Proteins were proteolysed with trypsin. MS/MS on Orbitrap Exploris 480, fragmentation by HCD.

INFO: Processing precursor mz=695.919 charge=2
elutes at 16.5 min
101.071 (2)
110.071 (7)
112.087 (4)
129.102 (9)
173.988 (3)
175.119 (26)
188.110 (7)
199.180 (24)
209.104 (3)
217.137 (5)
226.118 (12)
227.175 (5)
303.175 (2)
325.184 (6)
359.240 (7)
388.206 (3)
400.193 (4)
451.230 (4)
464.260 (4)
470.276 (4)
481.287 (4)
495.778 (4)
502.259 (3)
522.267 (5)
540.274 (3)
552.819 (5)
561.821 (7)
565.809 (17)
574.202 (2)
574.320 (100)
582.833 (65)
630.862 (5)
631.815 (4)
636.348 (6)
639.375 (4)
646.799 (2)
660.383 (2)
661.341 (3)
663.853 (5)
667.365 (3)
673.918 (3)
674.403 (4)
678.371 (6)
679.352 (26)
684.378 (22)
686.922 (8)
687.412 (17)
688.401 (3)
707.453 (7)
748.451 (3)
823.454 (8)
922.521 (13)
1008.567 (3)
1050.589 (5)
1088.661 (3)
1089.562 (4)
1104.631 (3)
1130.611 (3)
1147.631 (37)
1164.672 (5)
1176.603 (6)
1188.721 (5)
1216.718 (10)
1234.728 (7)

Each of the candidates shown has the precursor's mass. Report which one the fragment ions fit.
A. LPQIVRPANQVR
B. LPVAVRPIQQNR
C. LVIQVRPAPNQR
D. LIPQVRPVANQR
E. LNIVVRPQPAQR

D fits best. Matched b and y ions stand at 6 for A, 3 for B, 5 for C, 11 for D and 5 for E.

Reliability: 99%
Labelled peaks: 574.320 (y10-NH3++) | 582.833 (y10++) | 1147.631 (y10-NH3+) | 175.119 (y1+) | 199.180 (a2+) | 684.378 (y6+) | 687.412 (p-NH3++) | 922.521 (y8-NH3+) | 226.118 (PQ internal) | 1216.718 (b11+) | 823.454 (y7-NH3+) | 707.453 (b6+) | 325.184 (PQV internal) | 1188.721 (a11+) | 227.175 (b2+) | 1164.672 (y10+) | 630.862 (y11-NH3++) | 1050.589 (y9-NH3+) | 481.287 (PQVR internal) | 639.375 (y11++) | 400.193 (y3-NH3+) | 470.276 (y8++) | 112.087 (imm. R-NH3) | 1088.661 (b10+) | 101.071 (imm. Q) | 303.175 (y2+)